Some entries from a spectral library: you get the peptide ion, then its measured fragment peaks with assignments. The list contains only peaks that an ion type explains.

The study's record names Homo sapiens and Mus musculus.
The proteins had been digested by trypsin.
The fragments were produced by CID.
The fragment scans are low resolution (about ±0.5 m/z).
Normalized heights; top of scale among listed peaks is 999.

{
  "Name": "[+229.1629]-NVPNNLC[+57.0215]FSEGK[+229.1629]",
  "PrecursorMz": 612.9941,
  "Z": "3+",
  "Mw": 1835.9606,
  "mz": [325.28, 376.11, 433.38, 441.18, 478.78, 521.58, 562.31, 595.02, 606.98, 638.28, 649.35, 747.80, 796.24, 881.62],
  "i": [187, 339, 853, 594, 385, 369, 388, 685, 399, 189, 565, 999, 498, 382],
  "label": ["y4^2+", "y1", "y2", "b6^2+", "y6^2+", "b7^2+", "y3", "b8^2+", "precursor-H2O^3+", "b9^2+", "y4", "y11^2+", "y5", "b6"]
}
Reliability: high, 99%

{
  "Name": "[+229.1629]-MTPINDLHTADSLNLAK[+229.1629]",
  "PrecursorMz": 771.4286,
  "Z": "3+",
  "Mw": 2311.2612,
  "mz": [376.23, 447.34, 560.32, 576.40, 617.88, 626.71, 649.98, 662.67, 674.42, 675.42, 706.53, 720.11, 765.51, 787.39, 819.97, 874.65, 877.15, 901.37, 902.45, 924.68, 933.90, 969.21, 989.45, 1014.63, 1015.57, 1060.55, 1061.57, 1161.69],
  "i": [437, 653, 312, 574, 227, 207, 402, 158, 712, 131, 604, 835, 152, 281, 213, 303, 999, 862, 442, 229, 563, 887, 256, 519, 302, 389, 194, 422],
  "label": ["y1", "y2", "y3", "b8^2+", "b9-H2O^2+ or y15^3+", "b9^2+", "y10^2+", "b10^2+", "y4", "y4 13C", "y11^2+", "b11^2+", "precursor-H2O^3+", "y5", "b13^2+", "y6", "b14^2+", "b6", "b6 13C", "b15-H2O^2+", "b15^2+", "b16^2+", "y7", "b7", "b7 13C", "y8", "y8 13C", "y9"]
}
Reliability: high, 99%

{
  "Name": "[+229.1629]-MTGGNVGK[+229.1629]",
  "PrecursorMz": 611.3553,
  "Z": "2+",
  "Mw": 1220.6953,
  "mz": [333.32, 361.23, 376.23, 433.39, 462.27, 519.20, 532.29, 576.44, 602.39, 646.34, 690.20, 691.08, 703.28, 760.48, 761.55, 789.47, 846.41, 861.59],
  "i": [240, 498, 162, 582, 270, 80, 212, 116, 725, 163, 212, 78, 221, 500, 93, 315, 98, 999],
  "label": ["a1", "b1", "y1", "y2", "b2", "b3", "y3", "b4", "precursor-H2O^2+", "y4", "b5", "b5 13C", "y5", "y6", "y6 13C", "b6", "b7", "y7"]
}
Reliability: high, 99%